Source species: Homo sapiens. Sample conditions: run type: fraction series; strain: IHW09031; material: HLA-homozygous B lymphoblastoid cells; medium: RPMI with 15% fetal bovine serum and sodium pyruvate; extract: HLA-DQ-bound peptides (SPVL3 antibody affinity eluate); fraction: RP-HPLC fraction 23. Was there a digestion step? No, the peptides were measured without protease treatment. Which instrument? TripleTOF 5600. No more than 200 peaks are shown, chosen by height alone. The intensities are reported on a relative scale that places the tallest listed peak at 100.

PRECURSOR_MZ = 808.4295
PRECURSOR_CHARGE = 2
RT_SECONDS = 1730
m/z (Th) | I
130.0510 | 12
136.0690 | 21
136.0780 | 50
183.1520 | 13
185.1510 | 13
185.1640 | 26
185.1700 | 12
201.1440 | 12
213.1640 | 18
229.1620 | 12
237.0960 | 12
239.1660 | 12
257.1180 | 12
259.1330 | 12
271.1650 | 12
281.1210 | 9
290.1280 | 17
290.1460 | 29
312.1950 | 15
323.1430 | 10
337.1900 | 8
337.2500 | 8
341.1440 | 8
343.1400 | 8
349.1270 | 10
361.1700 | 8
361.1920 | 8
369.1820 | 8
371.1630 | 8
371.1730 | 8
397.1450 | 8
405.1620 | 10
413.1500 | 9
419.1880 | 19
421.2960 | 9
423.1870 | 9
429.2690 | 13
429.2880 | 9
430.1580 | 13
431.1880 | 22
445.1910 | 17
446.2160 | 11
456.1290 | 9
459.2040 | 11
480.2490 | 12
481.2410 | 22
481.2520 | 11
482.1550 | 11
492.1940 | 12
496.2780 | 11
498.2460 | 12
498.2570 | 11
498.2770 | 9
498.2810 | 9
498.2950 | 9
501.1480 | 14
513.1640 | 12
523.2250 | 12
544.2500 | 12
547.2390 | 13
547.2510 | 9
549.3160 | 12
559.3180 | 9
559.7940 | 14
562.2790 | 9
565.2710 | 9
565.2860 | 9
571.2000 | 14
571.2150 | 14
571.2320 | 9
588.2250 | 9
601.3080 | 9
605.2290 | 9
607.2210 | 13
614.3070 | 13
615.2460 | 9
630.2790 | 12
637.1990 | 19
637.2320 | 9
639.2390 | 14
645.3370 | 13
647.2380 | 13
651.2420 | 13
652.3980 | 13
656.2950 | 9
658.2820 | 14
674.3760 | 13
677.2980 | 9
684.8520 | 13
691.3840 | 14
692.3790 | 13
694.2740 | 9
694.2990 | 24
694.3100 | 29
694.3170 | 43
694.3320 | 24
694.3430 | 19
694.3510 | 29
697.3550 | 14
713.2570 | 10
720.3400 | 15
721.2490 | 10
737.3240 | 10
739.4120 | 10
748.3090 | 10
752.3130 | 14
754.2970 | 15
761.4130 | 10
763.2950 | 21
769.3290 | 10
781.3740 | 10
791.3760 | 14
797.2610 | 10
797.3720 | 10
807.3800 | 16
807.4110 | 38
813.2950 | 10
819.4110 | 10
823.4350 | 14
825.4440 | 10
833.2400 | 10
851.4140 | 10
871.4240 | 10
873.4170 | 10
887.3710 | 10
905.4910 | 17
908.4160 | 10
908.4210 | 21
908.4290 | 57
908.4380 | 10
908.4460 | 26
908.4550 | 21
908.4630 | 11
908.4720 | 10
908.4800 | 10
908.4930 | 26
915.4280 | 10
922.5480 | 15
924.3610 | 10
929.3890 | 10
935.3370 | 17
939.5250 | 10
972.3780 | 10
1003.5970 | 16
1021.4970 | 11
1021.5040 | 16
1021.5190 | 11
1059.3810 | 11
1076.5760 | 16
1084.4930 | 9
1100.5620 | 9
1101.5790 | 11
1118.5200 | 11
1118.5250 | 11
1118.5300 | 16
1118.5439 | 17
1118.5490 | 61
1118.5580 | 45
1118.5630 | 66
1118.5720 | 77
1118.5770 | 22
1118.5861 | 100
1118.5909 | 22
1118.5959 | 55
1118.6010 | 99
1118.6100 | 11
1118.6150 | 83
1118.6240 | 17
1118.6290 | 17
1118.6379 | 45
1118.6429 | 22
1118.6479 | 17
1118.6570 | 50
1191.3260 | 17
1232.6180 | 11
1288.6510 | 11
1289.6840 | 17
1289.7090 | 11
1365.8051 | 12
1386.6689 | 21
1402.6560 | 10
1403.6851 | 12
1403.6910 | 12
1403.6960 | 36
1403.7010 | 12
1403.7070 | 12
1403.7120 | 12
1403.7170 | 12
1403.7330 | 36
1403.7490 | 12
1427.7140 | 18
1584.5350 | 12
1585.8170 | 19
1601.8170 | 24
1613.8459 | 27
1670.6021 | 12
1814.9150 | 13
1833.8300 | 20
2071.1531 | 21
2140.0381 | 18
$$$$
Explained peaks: y2+ +RD at 290.1460, y3+ +E at 419.1880, y4+ +Q at 547.2390, y5+ +F at 694.3170, y7+ +TI at 908.4460, y8+ +I at 1021.5190, y9+ +P at 1118.5861, y9++ at 559.7940, y10+ +N at 1232.6180, y11++ +G at 645.3370, y12+ +N at 1403.6960, b2+ +VI at 213.1640, b5+ +NGN at 498.2770, b9+ at 922.5480, y5-NH3+ at 677.2980, y7-NH3++ at 446.2160, y9-H2O+ at 1100.5620, y9-NH3+ at 1101.5790, y12-NH3+ at 1386.6689, b5-H2O+ at 480.2490, b5-NH3+ at 481.2410, b7-NH3+ at 691.3840, a2+ at 185.1640
Leading candidate: VINGNPITIFQERD (0.99)
Chemical formula: C71H114N20O23
Monoisotopic mass: 1614.8366 Da
Mass error: +4.9 ppm
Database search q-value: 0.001
Protein's organism: Homo sapiens
Stretches of unproven order: V1-I2, T8-I9, R13-D14